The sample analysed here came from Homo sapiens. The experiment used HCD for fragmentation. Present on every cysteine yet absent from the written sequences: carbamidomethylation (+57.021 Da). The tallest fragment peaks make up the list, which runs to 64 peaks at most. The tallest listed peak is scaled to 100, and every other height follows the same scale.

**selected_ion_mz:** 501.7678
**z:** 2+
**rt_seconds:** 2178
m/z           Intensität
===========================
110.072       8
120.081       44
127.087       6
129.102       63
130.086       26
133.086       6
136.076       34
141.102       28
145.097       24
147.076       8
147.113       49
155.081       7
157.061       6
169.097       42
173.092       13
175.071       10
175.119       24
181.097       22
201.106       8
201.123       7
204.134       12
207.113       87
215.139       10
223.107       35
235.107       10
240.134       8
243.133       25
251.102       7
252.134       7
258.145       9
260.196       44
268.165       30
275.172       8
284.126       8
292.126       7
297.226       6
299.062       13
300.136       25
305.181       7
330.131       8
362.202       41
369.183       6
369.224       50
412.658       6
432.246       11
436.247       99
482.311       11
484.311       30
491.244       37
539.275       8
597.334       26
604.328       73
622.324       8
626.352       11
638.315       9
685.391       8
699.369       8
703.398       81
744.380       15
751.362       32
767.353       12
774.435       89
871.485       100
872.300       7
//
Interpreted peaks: 147.113 y1, 204.134 y2, 305.181 y3, 362.202 y4, 491.244 y5, 604.328 y6, 703.398 y7, 774.435 y8, 871.485 y9, 436.247 y9 2+, 300.136 b3, 129.102 y1-H2O, 130.086 y1-NH3, 685.391 y7-H2O, 201.106 a2, 141.102 internal-PA-CO, 169.097 internal-PA, 215.139 internal-LE-CO, 243.133 internal-LE, 268.165 internal-PAV
Best candidate: MPAVLEGTGK 0.99
Mods: none
Chemical formula: C43H75N11O14S
Monoisotopic mass: 1001.5216 Da
Precursor error: -0.5 ppm
Intensity explained: 54%
Cleavages seen: 9 of 9
Observed mass: 1001.521 Da
Residues whose order the peaks leave open: none